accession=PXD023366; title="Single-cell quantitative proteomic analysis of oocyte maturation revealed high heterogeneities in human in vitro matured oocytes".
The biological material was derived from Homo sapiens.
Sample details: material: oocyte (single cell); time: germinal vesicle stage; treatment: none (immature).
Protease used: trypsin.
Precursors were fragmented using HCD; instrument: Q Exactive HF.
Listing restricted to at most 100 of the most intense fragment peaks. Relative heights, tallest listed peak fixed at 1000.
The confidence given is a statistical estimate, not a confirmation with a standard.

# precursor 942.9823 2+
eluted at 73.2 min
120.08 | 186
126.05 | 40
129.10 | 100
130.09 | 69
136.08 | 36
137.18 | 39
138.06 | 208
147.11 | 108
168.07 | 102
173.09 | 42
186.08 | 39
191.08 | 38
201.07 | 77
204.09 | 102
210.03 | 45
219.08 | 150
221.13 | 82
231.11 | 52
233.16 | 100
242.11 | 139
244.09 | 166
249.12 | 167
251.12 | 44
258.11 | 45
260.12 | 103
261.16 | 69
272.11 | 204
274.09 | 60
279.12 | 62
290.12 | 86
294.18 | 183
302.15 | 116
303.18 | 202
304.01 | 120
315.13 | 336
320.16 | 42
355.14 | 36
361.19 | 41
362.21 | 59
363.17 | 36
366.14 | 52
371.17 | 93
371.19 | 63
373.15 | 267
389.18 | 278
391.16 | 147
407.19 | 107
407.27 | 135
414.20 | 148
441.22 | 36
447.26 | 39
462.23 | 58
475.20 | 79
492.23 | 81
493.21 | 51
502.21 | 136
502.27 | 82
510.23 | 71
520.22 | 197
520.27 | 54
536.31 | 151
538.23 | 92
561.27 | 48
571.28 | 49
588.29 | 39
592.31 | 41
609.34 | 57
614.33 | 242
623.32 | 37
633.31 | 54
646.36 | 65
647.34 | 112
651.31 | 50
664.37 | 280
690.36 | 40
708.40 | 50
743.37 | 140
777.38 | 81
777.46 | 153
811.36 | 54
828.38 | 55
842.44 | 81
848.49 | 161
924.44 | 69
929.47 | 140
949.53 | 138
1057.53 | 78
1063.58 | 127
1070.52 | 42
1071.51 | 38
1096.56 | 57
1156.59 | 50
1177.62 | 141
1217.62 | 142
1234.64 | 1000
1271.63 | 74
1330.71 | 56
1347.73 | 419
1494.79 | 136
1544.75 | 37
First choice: MSATFIGNNTAIQELFK [firm]
Calculated mass: 1883.9451 Da
Matched intensity: 59%
Cleavages seen: 15 of 16
Observed mass: 1883.950 Da
Order not fixed by the main ion series: M1-S2
Interpreted peaks:
| m/z | ion |
|---|---|
| 1234.64 | y11 |
| 1347.73 | y12 |
| 664.37 | y5 |
| 373.15 | b4-H2O |
| 272.11 | b3-H2O |
| 520.22 | b5-H2O |
| 120.08 | immonium F |
| 294.18 | y2 |
| 249.12 | int TF |
| 848.49 | y7 |
| 777.46 | y6 |
| 536.31 | y4 |
| 219.08 | b2 |
| 391.16 | b4 |
| 1217.62 | y11-NH3 |
| 1177.62 | y10 |
| 242.11 | int SAT-H2O |
| 949.53 | y8 |
| 1494.79 | y13 |
| 407.27 | y3 |
| 1063.58 | y9 |
| 302.15 | int ATF-H2O |
| 647.34 | y5-NH3 |
| 147.11 | y1 |
| 407.19 | int SATF |
| 260.12 | int SAT |
| 129.10 | y1-H2O |
| 233.16 | int FI-CO |
| 538.23 | b5 |
| 290.12 | b3 |
| 221.13 | int TF-CO |
| 201.07 | b2-H2O |
| 261.16 | int FI |
| 130.09 | y1-NH3 |
| 646.36 | y5-H2O |
| 371.19 | int IQE |
| 362.21 | int TFI |
| 1330.71 | y12-NH3 |
| 633.31 | b6-H2O |
| 231.11 | int TF-H2O |
| 651.31 | b6 |
| 258.11 | int QE |
| 173.09 | int AT |
| 320.16 | int ATF |
| 191.08 | a2 |
| 623.32 | a6 |
| 363.17 | a4 |